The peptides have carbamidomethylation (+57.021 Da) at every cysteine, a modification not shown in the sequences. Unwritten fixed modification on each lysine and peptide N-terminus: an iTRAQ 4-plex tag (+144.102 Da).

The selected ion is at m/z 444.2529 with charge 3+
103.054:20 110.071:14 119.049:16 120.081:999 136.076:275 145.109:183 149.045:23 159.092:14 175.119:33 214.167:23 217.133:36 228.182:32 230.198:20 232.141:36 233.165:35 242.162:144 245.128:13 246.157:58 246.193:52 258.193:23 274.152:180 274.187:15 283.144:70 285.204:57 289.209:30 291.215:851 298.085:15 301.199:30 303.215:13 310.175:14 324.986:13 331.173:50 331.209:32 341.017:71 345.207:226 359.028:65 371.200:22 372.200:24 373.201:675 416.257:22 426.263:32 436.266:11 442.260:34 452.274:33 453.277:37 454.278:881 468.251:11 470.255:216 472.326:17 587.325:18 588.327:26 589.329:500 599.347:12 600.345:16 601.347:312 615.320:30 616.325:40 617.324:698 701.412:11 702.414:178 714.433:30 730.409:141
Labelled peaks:
y1 291.215
y2 454.278
y3 601.347
y4 714.433
b1 242.162
b2 373.201
b3 470.255
b4 617.324
b5 730.409
y1-NH3 274.187
y2-H2O 436.266
a1 214.167
a2 345.207
a3 442.260
a4 589.329
a5 702.414
PF-CO internal 217.133
PF internal 245.128
imm F 120.081
imm Y 136.076
cleaved tag 145.109
Candidates:
1. PMPFLFYK, 0.99
PTMs: only the fixed ones | Molecular formula: C62[13C]6H99N11[15N]2O12S | Monoisotopic mass: 1329.7399 Da | Error: -2.3 ppm | Explained intensity: 83% | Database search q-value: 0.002 | Species: Mus musculus | Precursor neutral mass: 1329.737 Da

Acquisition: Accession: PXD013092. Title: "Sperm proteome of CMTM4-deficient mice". Sample origin: Mus musculus. Recorded for this sample: material: sperm; itraq mix: Cmtm4 knockout and wild type. Protease for the digest: trypsin. Recorded on Q Exactive.